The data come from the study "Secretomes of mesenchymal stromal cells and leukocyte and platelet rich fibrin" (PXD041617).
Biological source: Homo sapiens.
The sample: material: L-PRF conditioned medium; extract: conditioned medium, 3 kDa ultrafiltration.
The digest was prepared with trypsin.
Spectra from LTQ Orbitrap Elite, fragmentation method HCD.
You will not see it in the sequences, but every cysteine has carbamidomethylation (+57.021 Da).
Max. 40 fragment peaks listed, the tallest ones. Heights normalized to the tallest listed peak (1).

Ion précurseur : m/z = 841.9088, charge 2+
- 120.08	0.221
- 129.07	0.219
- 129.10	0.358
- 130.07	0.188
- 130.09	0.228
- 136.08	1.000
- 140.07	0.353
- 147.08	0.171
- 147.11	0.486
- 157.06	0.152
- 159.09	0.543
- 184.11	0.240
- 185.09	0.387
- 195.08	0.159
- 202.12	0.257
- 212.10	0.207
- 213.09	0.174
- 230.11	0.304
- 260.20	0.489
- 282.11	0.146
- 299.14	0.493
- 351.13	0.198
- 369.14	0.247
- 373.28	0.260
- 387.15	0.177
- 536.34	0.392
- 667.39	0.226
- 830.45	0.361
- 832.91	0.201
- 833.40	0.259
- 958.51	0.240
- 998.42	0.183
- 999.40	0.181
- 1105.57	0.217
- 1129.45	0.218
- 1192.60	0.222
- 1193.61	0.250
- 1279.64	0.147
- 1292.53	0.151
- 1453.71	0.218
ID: QTSSSSFQYMYLLK, 99%
Modifications: none
Theoretical neutral mass: 1681.8022 Da
Precursor mass error: +0.5 ppm
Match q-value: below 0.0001
From protein: Fibrinogen beta chain (FGB, P02675)
Position in protein: 139-152
Protein's organism: Homo sapiens
Neutral mass: 1681.803 Da
Termini: one end was not made by the enzyme
Residues the ladder does not order: Q1-T2
Assignments: 136.08 [immonium Y]; 299.14 [b3-18]; 260.20 [y2]; 147.11 [y1]; 536.34 [y4]; 830.45 [y6]; 129.10 [y1-18]; 230.11 [b2]; 373.28 [y3]; 833.40 [precursor-17^2]; 202.12 [a2]; 1193.61 [y9 M+1]; 958.51 [y7]; 130.09 [y1-17]; 667.39 [y5]; 1192.60 [y9]; 120.08 [immonium F]; 1129.45 [b10-18]; 1453.71 [y12]; 1105.57 [y8]; 212.10 [b2-18]; 832.91 [precursor-18^2]; 998.42 [b9-18]; 999.40 [b9-17]; 387.15 [b4-17]; 213.09 [b2-17]; 1292.53 [b11-18]; 1279.64 [y10]